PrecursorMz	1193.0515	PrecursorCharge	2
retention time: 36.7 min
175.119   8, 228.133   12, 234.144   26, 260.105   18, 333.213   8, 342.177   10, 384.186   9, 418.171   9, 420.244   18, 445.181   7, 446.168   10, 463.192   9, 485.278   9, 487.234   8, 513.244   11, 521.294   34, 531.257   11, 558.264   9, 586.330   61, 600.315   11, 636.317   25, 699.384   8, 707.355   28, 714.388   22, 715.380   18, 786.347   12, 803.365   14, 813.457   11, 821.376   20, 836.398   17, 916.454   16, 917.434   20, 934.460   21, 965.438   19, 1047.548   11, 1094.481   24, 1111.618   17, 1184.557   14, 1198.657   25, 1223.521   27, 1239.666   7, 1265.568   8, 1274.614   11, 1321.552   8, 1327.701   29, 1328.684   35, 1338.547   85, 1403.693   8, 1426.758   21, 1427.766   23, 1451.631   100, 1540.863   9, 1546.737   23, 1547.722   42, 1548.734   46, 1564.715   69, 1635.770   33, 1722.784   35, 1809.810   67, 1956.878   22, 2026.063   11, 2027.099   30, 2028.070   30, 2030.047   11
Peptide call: IGGNSFSSALLDEEEEADTSVSK
Posterior probability: 99%
Other possibilities: none
Modifications: none
Calculated monoisotopic mass: 2384.0867 Da
Mass error: +0.7 ppm
Bond coverage: 18 of 22
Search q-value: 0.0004
Precursor neutral mass: 2384.088 Da
Residues whose order the peaks leave open: I1-G3, S8-A9, S22-K23
Interpreted peaks:
- y(2)+, 234.144
- y(3)+, 333.213
- y(4)+, 420.244
- y(5)+, 521.294
- y(6)+, 636.317
- y(7)+, 707.355
- y(8)+, 836.398
- y(9)+, 965.438
- y(10)+, 1094.481
- y(11)+, 1223.521
- y(12)+, 1338.547
- y(13)+, 1451.631
- y(14)+, 1564.715
- y(16)+, 1722.784
- y(17)+, 1809.810
- y(18)+, 1956.878
- b(3)+, 228.133
- b(4)+, 342.177
- b(9)+, 821.376
- b(10)+, 934.460
- b(11)+, 1047.548
- b(6)-H2O+, 558.264
- b(9)-H2O+, 803.365
- b(10)-H2O+, 916.454
- b(10)-NH3+, 917.434

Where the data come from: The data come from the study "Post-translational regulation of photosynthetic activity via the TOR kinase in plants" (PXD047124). Source organism: Nicotiana benthamiana. Experimental condition: material: leaf; treatment: AZD-8055 (TOR inhibitor); dose: 10 µM. Digestion was done with trypsin. The measurements used Q Exactive as the mass spectrometer and HCD for fragmentation.